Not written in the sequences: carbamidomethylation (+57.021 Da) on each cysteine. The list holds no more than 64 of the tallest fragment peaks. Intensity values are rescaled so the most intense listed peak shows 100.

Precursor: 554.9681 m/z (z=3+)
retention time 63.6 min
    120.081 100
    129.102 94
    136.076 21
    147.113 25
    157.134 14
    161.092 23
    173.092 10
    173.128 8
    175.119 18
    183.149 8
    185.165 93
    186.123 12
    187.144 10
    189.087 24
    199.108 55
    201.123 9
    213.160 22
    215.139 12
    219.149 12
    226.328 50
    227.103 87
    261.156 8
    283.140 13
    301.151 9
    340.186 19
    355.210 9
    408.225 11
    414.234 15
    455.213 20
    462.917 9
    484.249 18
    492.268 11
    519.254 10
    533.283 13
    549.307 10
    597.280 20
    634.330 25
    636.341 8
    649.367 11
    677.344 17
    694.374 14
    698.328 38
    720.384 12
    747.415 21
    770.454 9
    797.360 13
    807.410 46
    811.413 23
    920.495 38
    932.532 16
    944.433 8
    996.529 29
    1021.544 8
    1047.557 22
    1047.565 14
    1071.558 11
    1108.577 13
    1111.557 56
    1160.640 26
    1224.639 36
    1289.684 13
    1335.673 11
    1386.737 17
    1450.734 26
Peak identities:
147.113 y1
597.280 b11++
129.102 y1-H2O
549.307 parent-NH3+++
Peptide matches:
1) KPSHKSCEAAPLLPK: weak, 60%
Measured neutral mass: 1661.882 Da

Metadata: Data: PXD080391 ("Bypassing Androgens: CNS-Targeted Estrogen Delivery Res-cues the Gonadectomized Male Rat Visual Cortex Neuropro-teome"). The origin of the sample is Rattus norvegicus. Conditions of this sample: strain: Brown Norway; material: visual cortex; treatment: orchiectomy. Proteins were cut into peptides with trypsin. Instrument = Orbitrap Exploris 480.